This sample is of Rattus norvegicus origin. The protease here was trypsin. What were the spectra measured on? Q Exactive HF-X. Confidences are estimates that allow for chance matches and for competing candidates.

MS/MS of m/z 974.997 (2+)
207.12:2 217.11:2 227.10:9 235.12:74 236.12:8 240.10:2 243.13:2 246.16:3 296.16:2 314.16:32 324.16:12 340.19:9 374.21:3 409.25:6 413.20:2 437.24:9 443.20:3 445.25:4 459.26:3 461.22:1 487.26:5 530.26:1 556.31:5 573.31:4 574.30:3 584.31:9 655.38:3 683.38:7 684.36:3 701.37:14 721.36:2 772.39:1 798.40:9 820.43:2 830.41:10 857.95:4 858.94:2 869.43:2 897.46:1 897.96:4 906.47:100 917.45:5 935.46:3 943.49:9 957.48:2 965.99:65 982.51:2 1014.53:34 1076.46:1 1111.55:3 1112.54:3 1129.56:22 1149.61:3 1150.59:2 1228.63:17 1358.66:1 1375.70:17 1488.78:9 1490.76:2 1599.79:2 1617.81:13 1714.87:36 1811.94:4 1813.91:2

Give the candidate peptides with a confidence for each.
HPPELFVDALEQQAQAR
Conf.: secure
Competing matches: none close

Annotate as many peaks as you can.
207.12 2 a2
217.11 2 b2-H2O
227.10 9 unknown
235.12 74 b2
236.12 8 unknown
240.10 2 unknown
243.13 2 unknown
246.16 3 y2
296.16 2 unknown
314.16 32 b3-H2O
324.16 12 unknown
340.19 9 unknown
374.21 3 y3
409.25 6 unknown
413.20 2 unknown
437.24 9 int(PPEL)
443.20 3 b4-H2O
445.25 4 y4
459.26 3 unknown
461.22 1 b4
487.26 5 unknown
530.26 1 unknown
556.31 5 unknown
573.31 4 y5
574.30 3 b5
584.31 9 int(PPELF)
655.38 3 unknown
683.38 7 int(PPELFV)
684.36 3 unknown
701.37 14 y6
721.36 2 b6
772.39 1 unknown
798.40 9 unknown
820.43 2 b7
830.41 10 y7
857.95 4 y15^2
858.94 2 unknown
869.43 2 unknown
897.46 1 y16-H2O^2
897.96 4 y16-NH3^2
906.47 100 y16^2
917.45 5 b8-H2O
935.46 3 b8
943.49 9 y8
957.48 2 unknown
965.99 65 precursor-H2O^2
982.51 2 unknown
1014.53 34 y9
1076.46 1 unknown
1111.55 3 y10-H2O
1112.54 3 y10-NH3
1129.56 22 y10
1149.61 3 unknown
1150.59 2 unknown
1228.63 17 y11
1358.66 1 b12-H2O
1375.70 17 y12
1488.78 9 y13
1490.76 2 unknown
1599.79 2 y14-H2O
1617.81 13 y14
1714.87 36 y15
1811.94 4 y16
1813.91 2 unknown

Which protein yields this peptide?
Long-chain fatty acid transport protein 5 (Slc27a5, Q9ES38), residues 111 to 127.